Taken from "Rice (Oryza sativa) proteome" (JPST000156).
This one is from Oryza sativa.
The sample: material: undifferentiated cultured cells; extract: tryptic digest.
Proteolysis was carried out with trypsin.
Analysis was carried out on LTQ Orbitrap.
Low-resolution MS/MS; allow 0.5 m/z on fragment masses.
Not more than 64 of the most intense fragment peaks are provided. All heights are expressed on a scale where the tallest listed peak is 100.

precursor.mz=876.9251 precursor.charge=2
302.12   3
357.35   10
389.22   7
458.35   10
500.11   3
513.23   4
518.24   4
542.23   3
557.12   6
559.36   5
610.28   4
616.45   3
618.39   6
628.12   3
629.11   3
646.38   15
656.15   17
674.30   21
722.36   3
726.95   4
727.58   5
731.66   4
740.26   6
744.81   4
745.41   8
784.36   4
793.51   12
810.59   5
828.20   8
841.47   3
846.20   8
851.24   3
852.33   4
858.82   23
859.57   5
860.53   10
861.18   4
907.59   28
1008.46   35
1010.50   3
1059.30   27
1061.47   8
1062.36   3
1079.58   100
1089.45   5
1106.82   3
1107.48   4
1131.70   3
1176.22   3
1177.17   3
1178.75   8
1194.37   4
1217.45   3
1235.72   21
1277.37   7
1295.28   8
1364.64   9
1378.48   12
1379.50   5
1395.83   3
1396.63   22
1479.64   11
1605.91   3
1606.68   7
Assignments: 357.35 y3, 458.35 y4, 559.36 y5, 646.38 y6, 793.51 y7, 907.59 y8, 1008.46 y9, 1079.58 y10, 1178.75 y11, 1235.72 y12, 618.39 y12^2, 1364.64 y13, 1479.64 y14, 389.22 b3, 518.24 b4, 674.30 b6, 745.41 b7, 846.20 b8, 1107.48 b10, 1194.37 b11, 1396.63 b13, 1606.68 b15, 1061.47 y10-18, 500.11 b4-18, 557.12 b5-18, 656.15 b6-18, 828.20 b8-18, 1089.45 b10-18, 1378.48 b13-18, 1062.36 y10-18 iso1
Candidate peptides: {"SWDEGVATNFSTTPLK": "99%"}
PTMs: none
Elemental formula: C78H117N19O27
Calculated monoisotopic mass: 1751.8366 Da
Error: -0.6 ppm
Matched intensity: 70%
Cleavages seen: 13 of 15
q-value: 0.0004